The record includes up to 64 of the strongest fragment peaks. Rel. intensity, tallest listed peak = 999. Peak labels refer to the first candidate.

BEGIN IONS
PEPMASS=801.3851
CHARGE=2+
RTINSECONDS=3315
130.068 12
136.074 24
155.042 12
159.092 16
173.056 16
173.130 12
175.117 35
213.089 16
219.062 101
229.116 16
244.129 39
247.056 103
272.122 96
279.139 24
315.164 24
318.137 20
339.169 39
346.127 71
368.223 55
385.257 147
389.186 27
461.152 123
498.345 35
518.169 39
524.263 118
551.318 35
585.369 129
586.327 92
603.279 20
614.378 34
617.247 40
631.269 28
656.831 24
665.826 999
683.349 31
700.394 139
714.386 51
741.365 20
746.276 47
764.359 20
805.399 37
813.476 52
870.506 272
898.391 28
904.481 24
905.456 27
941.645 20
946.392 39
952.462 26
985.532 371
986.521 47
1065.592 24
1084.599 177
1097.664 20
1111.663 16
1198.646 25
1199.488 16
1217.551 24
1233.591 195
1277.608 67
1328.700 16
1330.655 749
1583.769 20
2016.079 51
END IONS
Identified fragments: {"155.042": "b2-H2O", "173.056": "b2", "175.117": "y1", "219.062": "int. PC[Methylthio]-CO", "229.116": "int. LD", "244.129": "a3", "247.056": "int. PC[Methylthio]", "272.122": "b3", "346.127": "int. VPC[Methylthio]", "368.223": "y3-NH3", "385.257": "y3", "461.152": "int. PC[Methylthio]VD", "498.345": "y4", "518.169": "b5", "585.369": "y5", "617.247": "b6", "656.831": "y12-H2O^2+", "665.826": "y12^2+", "700.394": "y6", "813.476": "y7", "870.506": "y8", "985.532": "y9", "986.521": "y9 M+1", "1084.599": "y10", "1199.488": "b12-H2O", "1217.551": "b12", "1233.591": "y11", "1330.655": "y12"}
Hits:
1) DGVPC[Methylthio]VDGLDSLPLR [0.99]
Modified residues: methylthio (MMTS) blocking on C5
Calculated monoisotopic mass: 1600.7589 Da
Precursor error: -2.0 ppm
Bonds covered: 12 of 14
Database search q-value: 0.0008
From protein: Leucine-rich repeat protein (LRRP) (Tb06.28F21.280, Q581E9)
Location: 606-620
Protein's organism: Trypanosoma brucei
Residues the ladder does not order: D1-G2, P13-L14

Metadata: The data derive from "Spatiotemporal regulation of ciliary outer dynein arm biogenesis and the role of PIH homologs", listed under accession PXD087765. This one is from Trypanosoma brucei. Sample conditions: genotype: PIH1D1 RNAi knockdown. Protein cleavage by trypsin. Analysis was carried out on TripleTOF 5600.